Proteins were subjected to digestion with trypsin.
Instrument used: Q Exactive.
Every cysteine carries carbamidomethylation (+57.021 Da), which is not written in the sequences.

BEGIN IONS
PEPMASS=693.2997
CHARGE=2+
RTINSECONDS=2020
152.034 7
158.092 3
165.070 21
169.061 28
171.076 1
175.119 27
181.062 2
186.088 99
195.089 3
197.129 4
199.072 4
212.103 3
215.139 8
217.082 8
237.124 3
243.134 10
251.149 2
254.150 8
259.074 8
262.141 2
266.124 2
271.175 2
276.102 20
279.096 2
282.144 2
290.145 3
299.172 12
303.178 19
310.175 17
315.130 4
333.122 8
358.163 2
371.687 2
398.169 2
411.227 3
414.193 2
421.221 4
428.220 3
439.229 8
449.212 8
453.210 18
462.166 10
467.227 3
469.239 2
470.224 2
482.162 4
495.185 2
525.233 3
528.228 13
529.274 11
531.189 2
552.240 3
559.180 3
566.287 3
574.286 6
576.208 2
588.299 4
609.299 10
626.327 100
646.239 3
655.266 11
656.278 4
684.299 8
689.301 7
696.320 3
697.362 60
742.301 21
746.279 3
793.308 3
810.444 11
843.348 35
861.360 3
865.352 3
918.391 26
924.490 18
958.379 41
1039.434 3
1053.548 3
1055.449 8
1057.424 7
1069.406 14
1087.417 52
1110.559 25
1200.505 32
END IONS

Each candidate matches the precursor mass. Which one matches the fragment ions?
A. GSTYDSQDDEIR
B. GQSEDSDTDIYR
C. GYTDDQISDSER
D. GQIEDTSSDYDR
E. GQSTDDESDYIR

(D)
Match counts for b and y ions: 1 for A, 4 for B, 1 for C, 11 for D and 4 for E.

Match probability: 90%
Annotated peaks: 158.092 a2 | 169.061 b2-NH3 | 175.119 y1 | 186.088 b2 | 199.072 int(DT-H2O) | 215.139 int(IE-CO) | 217.082 int(DT) | 243.134 int(IE) | 271.175 a3 | 279.096 int(DY) | 282.144 b3-NH3 | 290.145 y2 | 299.172 b3 | 358.163 int(IED) | 453.210 y3 | 525.233 b5-H2O | 655.266 y5 | 656.278 y11-NH3++ | 742.301 y6 | 843.348 y7 | 958.379 y8 | 1069.406 y9-H2O | 1087.417 y9 | 1200.505 y10